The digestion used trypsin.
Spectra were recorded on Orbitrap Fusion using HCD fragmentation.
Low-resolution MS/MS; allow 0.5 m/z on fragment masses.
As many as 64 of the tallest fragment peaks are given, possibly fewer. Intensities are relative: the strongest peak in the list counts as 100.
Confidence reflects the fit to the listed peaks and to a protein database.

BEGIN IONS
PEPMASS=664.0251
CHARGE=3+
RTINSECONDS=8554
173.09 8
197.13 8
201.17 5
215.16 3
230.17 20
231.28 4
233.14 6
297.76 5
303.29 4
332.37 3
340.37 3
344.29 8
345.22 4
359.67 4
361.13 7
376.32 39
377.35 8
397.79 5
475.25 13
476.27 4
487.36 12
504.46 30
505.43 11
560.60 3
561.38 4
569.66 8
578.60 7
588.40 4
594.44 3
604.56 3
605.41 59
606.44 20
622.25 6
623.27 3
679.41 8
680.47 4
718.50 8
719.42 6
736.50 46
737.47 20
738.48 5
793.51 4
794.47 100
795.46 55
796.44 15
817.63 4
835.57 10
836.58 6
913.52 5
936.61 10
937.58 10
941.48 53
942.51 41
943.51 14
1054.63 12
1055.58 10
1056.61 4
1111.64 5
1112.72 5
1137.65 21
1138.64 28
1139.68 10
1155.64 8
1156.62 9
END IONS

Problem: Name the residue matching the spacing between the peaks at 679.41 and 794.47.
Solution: A difference of 115.06 is observed; it matches aspartate (D), residue mass 115.03.

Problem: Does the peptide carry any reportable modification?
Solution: Yes, specifically a TMT 6/10/11-plex tag on the N-terminus and a TMT 6/10/11-plex tag on K13.

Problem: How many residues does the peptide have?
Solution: Residues: 13.

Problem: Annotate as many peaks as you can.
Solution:
| m/z | ion |
|---|---|
| 376.32 | y1 |
| 504.46 | y2 |
| 605.41 | y3 |
| 303.29 | y3 2+ |
| 736.50 | y4 |
| 835.57 | y5 |
| 936.61 | y6 |
| 361.13 | b1 |
| 475.25 | b2 |
| 622.25 | b3 |
| 679.41 | b4 |
| 794.47 | b5 |
| 941.48 | b6 |
| 1054.63 | b7 |
| 1155.64 | b8 |
| 578.60 | b8 2+ |
| 487.36 | y2-NH3 |
| 588.40 | y3-NH3 |
| 718.50 | y4-H2O |
| 817.63 | y5-H2O |
| 1137.65 | b8-H2O |
| 1138.64 | b8-NH3 |
| 594.44 | a3 |
| 377.35 | y1 M+1 |
| 476.27 | b2 M+1 |
| 505.43 | y2 M+1 |
| 606.44 | y3 M+1 |
| 623.27 | b3 M+1 |
| 680.47 | b4 M+1 |
| 737.47 | y4 M+1 |
| 795.46 | b5 M+1 |
| 836.58 | y5 M+1 |
| 942.51 | b6 M+1 |
| 1055.58 | b7 M+1 |
| 1139.68 | b8-NH3 M+1 |

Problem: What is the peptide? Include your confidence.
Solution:
1. [+229.1629]-MNFGDFLTVMTQK[+229.1629], probability 99%

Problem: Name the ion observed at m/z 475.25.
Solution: m/z 475.25 is assigned as b2, that is, the first 2 residues (MN), charge 1+.

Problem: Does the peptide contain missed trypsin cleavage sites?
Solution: It has none.